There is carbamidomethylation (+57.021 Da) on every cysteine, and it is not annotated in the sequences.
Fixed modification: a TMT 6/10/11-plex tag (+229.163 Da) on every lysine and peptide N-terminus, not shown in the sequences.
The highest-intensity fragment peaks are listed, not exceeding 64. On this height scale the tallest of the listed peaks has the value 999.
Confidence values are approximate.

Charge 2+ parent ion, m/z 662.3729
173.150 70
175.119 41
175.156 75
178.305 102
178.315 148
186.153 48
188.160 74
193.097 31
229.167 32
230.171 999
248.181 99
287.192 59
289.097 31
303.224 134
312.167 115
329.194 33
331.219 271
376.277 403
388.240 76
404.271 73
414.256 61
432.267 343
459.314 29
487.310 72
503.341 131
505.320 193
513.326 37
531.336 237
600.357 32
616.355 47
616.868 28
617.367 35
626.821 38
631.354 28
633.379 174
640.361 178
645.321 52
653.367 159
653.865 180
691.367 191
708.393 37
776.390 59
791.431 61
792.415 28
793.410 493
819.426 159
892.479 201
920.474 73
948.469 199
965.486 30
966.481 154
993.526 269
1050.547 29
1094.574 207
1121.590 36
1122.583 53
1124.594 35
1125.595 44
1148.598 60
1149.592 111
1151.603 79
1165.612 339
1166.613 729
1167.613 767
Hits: {"TTVCQEK": "confident"}
Share of listed intensity explained: 56%
Bonds covered: 6 of 6
Observed mass: 1322.731 Da
Fragment annotation: 230.171 tag ion | 289.097 internal CQ | 303.224 a1 | 331.219 b1 | 376.277 y1 | 404.271 a2 | 414.256 b2-H2O | 432.267 b2 | 487.310 y2-H2O | 503.341 a3 | 505.320 y2 | 513.326 b3-H2O | 531.336 b3 | 616.355 y3-NH3 | 633.379 y3 | 653.367 p-H2O^2 | 653.865 p-NH3^2 | 691.367 b4 | 776.390 y4-NH3 | 791.431 a5 | 793.410 y4 | 819.426 b5 | 892.479 y5 | 920.474 a6 | 948.469 b6 | 993.526 y6

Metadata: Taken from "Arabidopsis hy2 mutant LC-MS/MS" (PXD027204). Taxon: Arabidopsis thaliana. Sample conditions: strain: Col-4; material: seedlings; genotype: wild type; medium: half-strength Murashige and Skoog, 1% sucrose, agar; fraction: 5. Proteins were cut into peptides with trypsin. The measurements used Orbitrap Fusion Lumos as the mass spectrometer and HCD for fragmentation.